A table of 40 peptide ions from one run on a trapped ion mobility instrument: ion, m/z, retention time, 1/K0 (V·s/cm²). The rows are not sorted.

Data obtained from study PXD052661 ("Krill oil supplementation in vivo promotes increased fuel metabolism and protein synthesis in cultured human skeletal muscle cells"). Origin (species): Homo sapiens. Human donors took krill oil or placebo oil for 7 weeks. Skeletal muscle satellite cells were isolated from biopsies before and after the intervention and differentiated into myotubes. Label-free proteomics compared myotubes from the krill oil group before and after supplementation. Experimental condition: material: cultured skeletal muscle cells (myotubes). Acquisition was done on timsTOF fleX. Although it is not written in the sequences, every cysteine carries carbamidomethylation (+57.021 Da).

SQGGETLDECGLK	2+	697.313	14.6	0.900
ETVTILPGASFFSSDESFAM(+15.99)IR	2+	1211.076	54.3	1.175
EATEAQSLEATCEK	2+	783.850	12.8	0.932
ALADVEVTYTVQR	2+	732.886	26.9	0.939
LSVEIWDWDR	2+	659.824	43.9	0.864
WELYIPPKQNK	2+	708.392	24.7	0.947
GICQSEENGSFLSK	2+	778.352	20.9	0.940
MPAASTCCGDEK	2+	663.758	8.3	0.877
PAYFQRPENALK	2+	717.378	17.4	0.958
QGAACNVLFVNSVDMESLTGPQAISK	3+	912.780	46.4	1.014
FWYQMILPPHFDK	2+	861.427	44.9	1.040
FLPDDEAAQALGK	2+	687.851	27.0	0.912
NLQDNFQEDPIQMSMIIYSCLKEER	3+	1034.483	54.9	1.077
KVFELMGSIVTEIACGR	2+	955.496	48.5	1.086
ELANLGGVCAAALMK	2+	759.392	36.0	0.958
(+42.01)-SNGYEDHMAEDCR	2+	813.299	12.7	0.957
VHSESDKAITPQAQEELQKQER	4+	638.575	12.0	0.861
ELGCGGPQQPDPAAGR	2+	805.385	14.0	0.960
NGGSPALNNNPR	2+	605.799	8.3	0.859
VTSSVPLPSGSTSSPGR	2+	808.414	19.5	0.965
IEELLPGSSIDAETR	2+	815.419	30.1	0.984
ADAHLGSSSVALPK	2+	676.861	17.7	0.909
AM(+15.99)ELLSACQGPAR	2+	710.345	17.5	0.917
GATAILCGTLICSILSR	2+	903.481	54.4	1.034
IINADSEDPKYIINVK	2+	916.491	26.2	1.119
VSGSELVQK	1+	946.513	10.5	1.274
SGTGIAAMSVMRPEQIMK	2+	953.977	31.1	1.141
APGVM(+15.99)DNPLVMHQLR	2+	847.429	28.9	1.017
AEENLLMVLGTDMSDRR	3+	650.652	41.9	0.861
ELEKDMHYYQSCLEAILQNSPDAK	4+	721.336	44.1	0.898
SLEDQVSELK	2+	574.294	22.5	0.857
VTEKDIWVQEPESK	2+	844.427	19.4	0.991
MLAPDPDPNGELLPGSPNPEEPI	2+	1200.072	48.3	1.159
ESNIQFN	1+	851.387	17.6	1.199
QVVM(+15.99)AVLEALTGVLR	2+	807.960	61.0	0.968
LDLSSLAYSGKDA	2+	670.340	31.6	0.897
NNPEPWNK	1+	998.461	11.5	1.260
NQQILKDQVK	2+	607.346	9.4	0.875
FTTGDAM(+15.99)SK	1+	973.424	7.7	1.274
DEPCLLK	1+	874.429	18.4	1.237